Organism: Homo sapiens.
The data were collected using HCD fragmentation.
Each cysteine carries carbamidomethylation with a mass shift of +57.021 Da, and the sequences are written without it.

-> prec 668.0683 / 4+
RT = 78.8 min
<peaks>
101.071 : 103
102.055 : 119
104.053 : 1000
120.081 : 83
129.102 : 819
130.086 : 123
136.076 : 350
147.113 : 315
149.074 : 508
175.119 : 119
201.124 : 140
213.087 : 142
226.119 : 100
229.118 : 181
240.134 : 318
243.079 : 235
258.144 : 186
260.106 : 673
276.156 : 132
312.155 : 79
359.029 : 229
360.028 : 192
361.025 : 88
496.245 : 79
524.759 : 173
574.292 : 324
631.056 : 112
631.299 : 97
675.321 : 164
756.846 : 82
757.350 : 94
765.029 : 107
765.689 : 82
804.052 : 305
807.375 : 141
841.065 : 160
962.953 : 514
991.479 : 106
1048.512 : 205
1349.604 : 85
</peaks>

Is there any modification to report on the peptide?
Modifications to report: none.

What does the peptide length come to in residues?
Its length is 23 residues.

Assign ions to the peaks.
y1 147.113, y2 276.156, y7+++ 312.155, y8 991.479, y8++ 496.245, y9 1048.512, y9++ 524.759, y10++ 574.292, y12++ 675.321, y13++ 756.846, y14++ 807.375, y17++ 962.953, y21+++ 804.052, b2 260.106, y1-H2O 129.102, y1-NH3 130.086, y2-H2O 258.144, b2-NH3 243.079, internal VT 201.124, internal PD 213.087, internal VE 229.118, imm Q 101.071, imm E 102.055, imm M 104.053, imm Y 136.076, y13++ isotope 757.350

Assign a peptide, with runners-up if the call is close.
MQVEEKPDVTYSDVGGCKEQIEK
Confidence in the match: secure

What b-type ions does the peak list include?
b2.

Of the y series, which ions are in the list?
y1, y2, y7, y8, y9, y10, y12, y13, y14, y17 and y21.

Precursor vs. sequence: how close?
The calculated m/z equals 668.0663; accordingly, the error equals +3.0 ppm.